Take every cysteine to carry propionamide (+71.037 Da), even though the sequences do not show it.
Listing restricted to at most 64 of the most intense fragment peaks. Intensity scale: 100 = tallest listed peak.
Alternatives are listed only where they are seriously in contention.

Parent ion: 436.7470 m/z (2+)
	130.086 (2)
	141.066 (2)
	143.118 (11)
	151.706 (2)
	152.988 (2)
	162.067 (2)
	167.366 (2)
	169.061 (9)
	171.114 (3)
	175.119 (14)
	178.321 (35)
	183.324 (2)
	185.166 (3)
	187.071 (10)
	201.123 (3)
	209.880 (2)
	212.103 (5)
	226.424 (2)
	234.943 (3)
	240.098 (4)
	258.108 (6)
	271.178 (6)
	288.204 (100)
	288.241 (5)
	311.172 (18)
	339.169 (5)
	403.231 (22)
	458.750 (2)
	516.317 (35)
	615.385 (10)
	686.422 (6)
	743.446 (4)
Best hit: EGAVLDIR
Confidence: 99%
Alternatives: none
Formula: C37H65N11O13
Intensity explained: 73%
Bond coverage: 7 of 7
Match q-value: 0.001
Peak labels: 143.118 -> int(AV-28); 169.061 -> b2-18; 171.114 -> int(AV); 175.119 -> y1; 187.071 -> b2; 240.098 -> b3-18; 258.108 -> b3; 271.178 -> y2-17; 288.204 -> y2; 339.169 -> b4-18; 403.231 -> y3; 516.317 -> y4; 615.385 -> y5; 686.422 -> y6; 743.446 -> y7

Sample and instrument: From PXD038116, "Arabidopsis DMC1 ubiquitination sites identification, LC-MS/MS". Sample details: organism: Arabidopsis thaliana; material: recombinant DMC1 protein purified from Escherichia coli; treatment: in vitro ubiquitination assay. The peptides come from proteins digested with trypsin. Data were collected on Orbitrap Fusion Lumos.